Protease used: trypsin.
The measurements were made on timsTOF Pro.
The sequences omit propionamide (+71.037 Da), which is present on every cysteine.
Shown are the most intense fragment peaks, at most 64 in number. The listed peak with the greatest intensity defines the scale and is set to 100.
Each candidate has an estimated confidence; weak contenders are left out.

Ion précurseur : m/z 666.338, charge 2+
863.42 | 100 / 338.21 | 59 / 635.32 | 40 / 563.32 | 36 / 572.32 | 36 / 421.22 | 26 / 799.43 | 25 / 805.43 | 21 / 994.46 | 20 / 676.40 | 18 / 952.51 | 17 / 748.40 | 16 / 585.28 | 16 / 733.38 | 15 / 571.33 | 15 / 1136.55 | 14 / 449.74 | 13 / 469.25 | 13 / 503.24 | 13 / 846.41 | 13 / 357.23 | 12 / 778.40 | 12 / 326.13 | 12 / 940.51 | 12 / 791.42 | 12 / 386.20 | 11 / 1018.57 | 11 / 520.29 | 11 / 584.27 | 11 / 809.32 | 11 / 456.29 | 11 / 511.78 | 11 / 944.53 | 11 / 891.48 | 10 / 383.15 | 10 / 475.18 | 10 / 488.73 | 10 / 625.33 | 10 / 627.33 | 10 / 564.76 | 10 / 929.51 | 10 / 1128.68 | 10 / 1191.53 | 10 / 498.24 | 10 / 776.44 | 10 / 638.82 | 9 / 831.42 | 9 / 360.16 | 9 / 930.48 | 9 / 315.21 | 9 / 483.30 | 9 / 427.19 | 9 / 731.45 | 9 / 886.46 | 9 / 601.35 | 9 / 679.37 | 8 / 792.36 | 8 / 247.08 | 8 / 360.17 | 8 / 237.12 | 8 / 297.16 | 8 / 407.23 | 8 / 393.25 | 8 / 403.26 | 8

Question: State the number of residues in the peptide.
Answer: 11 residues in total.

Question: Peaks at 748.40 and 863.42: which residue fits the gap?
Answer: Difference 115.02, in line with aspartate (D) (residue mass 115.03).

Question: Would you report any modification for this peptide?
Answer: Yes, as follows: cyclisation to pyroglutamate on the N-terminus and oxidation on M10.

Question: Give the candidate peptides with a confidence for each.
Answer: (pyro)-QLLMDLDVVM(ox)R [99%]

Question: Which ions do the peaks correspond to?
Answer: y_7 = 863.42; b_3 = 338.21; y_5 = 635.32; y_3 = 421.22; y_7-CH4SO = 799.43; y_8 = 994.46; y_6 = 748.40; b_4 = 469.25; y_7-NH3 = 846.41; y_4 = 520.29; b_5 = 584.27; y_4-CH4SO = 456.29; int. MDLD = 475.18; y_8-H2O²⁺ = 488.73; int. LMD = 360.16

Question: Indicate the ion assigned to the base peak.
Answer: The identity of the m/z 863.42 peak is y_7: the last 7 residues (DLDVVMR), charge 1+.